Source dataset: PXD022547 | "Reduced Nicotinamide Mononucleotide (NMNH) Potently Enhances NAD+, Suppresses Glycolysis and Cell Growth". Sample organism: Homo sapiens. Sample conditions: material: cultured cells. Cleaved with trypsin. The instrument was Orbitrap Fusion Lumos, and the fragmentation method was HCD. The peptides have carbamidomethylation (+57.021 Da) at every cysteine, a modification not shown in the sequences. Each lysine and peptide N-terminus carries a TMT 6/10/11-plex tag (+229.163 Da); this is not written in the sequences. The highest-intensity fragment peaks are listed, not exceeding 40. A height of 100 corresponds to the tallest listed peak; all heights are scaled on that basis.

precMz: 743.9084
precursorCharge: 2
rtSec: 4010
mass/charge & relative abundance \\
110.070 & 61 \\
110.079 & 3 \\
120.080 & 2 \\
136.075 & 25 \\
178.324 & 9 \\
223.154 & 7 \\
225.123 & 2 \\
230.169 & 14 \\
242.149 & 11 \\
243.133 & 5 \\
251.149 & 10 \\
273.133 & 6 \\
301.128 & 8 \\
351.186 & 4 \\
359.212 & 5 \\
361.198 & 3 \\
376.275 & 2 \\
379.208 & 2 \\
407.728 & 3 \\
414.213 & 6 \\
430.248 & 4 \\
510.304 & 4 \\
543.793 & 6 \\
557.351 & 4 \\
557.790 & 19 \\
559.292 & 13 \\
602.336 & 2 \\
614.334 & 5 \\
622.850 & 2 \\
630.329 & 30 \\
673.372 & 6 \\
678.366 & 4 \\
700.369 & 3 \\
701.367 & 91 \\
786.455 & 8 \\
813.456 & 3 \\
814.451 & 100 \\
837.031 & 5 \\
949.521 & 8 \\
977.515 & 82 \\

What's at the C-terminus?
Leucine or isoleucine [L/I].

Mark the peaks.
immonium H = 110.070 | immonium Y = 136.075 | int HL-CO = 223.154 | whole tag = 230.169 | y2-H2O+ = 242.149 | y2-NH3+ = 243.133 | int HL = 251.149 | int YH-CO = 273.133 | int YH = 301.128 | b1+ = 359.212 | int HLQ = 379.208 | int IYH = 414.213 | b2+ = 430.248 | y4+ = 510.304 | b8++ = 557.790 | b3+ = 559.292 | a4+ = 602.336 | b9++ = 614.334 | b4+ = 630.329 | y5+ = 673.372 | b10++ = 678.366 | b5+ = 701.367 | y6+ = 786.455 | b6+ = 814.451 | a7+ = 949.521 | b7+ = 977.515

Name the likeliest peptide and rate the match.
- EAEAAIYHLQL (confidence 99%)